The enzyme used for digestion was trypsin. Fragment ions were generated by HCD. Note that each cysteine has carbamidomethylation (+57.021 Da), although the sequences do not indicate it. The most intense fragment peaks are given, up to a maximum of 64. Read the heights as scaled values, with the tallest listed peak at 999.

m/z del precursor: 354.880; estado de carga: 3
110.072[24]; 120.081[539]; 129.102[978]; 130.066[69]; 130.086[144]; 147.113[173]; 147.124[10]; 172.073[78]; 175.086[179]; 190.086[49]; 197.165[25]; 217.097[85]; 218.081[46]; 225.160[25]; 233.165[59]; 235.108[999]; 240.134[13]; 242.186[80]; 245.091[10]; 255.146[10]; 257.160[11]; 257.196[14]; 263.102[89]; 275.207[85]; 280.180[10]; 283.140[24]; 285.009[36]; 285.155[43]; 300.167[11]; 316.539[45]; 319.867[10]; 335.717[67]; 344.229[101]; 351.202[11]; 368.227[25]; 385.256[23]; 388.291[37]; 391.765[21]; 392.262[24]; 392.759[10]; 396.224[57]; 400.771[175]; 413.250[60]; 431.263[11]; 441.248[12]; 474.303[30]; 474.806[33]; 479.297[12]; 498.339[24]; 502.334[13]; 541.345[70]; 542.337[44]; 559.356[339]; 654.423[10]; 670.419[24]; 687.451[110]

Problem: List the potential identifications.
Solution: DFLKGNIKK - 99%

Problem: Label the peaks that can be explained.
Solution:
* 120.081 = immonium F
* 129.102 = y(1)-H2O
* 130.086 = y(1)-NH3
* 147.113 = y(1)
* 172.073 = internal-GN
* 235.108 = a(2)
* 242.186 = internal-LK
* 245.091 = b(2)-H2O
* 257.196 = y(2)-H2O
* 263.102 = b(2)
* 275.207 = y(2)
* 280.180 = y(5)++
* 285.155 = internal-GNI
* 300.167 = internal-KGN
* 316.539 = y(8)+++
* 335.717 = y(6)-NH3++
* 344.229 = y(6)++
* 388.291 = y(3)
* 392.262 = y(7)-NH3++
* 400.771 = y(7)++
* 413.250 = internal-LKGN
* 474.303 = y(8)++
* 474.806 = y(8)++ iso1
* 502.334 = y(4)
* 559.356 = y(5)
* 670.419 = y(6)-NH3
* 687.451 = y(6)